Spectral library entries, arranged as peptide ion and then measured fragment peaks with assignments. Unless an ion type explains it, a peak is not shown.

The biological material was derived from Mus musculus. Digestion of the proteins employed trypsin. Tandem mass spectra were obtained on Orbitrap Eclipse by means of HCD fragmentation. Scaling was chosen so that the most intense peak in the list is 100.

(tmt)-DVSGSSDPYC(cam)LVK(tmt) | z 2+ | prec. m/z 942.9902
peak(133.043, 4) (immonium C(cam));
peak(136.076, 4) (immonium Y);
peak(213.087, 2) (int. DP);
peak(230.170, 100) (whole tag);
peak(233.128, 15) (int. PY-CO);
peak(246.127, 6) (int. C(cam)L-CO);
peak(261.123, 12) (int. PY);
peak(274.122, 5) (int. C(cam)L);
peak(324.101, 4) (int. YC(cam));
peak(345.197, 85) (b1);
peak(373.190, 2) (int. C(cam)LV);
peak(376.276, 46) (y1);
peak(416.270, 22) (a2);
peak(421.154, 24) (int. PYC(cam));
peak(437.184, 2) (int. YC(cam)L);
peak(444.265, 23) (b2);
peak(475.344, 17) (y2);
peak(503.302, 6) (a3);
peak(513.287, 3) (b3-H2O);
peak(531.297, 17) (b3);
peak(534.238, 8) (int. PYC(cam)L);
peak(560.324, 2) (a4);
peak(570.308, 2) (b4-H2O);
peak(588.319, 14) (b4);
peak(588.428, 8) (y3);
peak(633.307, 2) (int. PYC(cam)LV);
peak(647.356, 11) (a5);
peak(657.340, 4) (b5-H2O);
peak(675.350, 14) (b5);
peak(734.387, 5) (a6);
peak(744.371, 5) (b6-H2O);
peak(748.458, 10) (y4);
peak(762.382, 7) (b6);
peak(859.398, 10) (b7-H2O);
peak(877.409, 72) (b7);
peak(911.521, 3) (y5);
peak(974.461, 3) (b8);
peak(1008.573, 22) (y6);
peak(1109.528, 5) (a9);
peak(1137.524, 5) (b9);
peak(1269.559, 5) (a10);
peak(1297.554, 4) (b10);
peak(1410.634, 2) (b11)
Reliability: 99%

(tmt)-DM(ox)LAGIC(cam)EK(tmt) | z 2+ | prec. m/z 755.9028
peak(133.043, 2) (immonium C(cam));
peak(230.170, 100) (whole tag);
peak(242.150, 2) (int. LAG);
peak(317.202, 19) (a1);
peak(345.197, 40) (b1);
peak(376.275, 37) (y1);
peak(428.234, 22) (b2-CH4SO);
peak(487.307, 7) (y2-H2O);
peak(492.232, 4) (b2);
peak(505.318, 9) (y2);
peak(541.317, 19) (b3-CH4SO);
peak(577.322, 3) (a3);
peak(605.315, 4) (b3);
peak(612.354, 14) (b4-CH4SO);
peak(665.348, 23) (y3);
peak(669.376, 28) (b5-CH4SO);
peak(676.351, 3) (b4);
peak(723.904, 47) (parent-CH4SO++);
peak(733.373, 2) (b5);
peak(778.432, 5) (y4);
peak(782.459, 12) (b6-CH4SO);
peak(835.452, 17) (y5);
peak(906.489, 16) (y6);
peak(942.488, 5) (b7-CH4SO);
peak(1019.571, 7) (y7);
peak(1071.530, 4) (b8-CH4SO);
peak(1102.608, 10) (y8-CH4SO)
Reliability: 99%

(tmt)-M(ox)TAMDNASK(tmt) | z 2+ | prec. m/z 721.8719
peak(230.170, 100) (whole tag);
peak(361.118, 2) (int. MDN);
peak(376.276, 23) (y1);
peak(377.206, 4) (b1);
peak(414.255, 20) (b2-CH4SO);
peak(432.155, 1) (int. AMDN);
peak(445.297, 2) (y2-H2O);
peak(463.308, 23) (y2);
peak(478.253, 2) (b2);
peak(485.292, 22) (b3-CH4SO);
peak(534.345, 12) (y3);
peak(549.291, 2) (b3);
peak(616.333, 9) (b4-CH4SO);
peak(630.377, 1) (y4-H2O);
peak(631.361, 4) (y4-NH3);
peak(648.388, 27) (y4);
peak(689.874, 25) (parent-CH4SO++);
peak(731.359, 34) (b5-CH4SO);
peak(746.389, 1) (y5-NH3);
peak(763.415, 10) (y5);
peak(845.402, 16) (b6-CH4SO);
peak(894.455, 7) (y6);
peak(916.439, 7) (b7-CH4SO);
peak(947.481, 1) (y7-H2O);
peak(948.466, 1) (y7-NH3);
peak(965.492, 29) (y7);
peak(1003.471, 4) (b8-CH4SO);
peak(1049.514, 2) (y8-NH3);
peak(1066.539, 8) (y8)
Reliability: 99%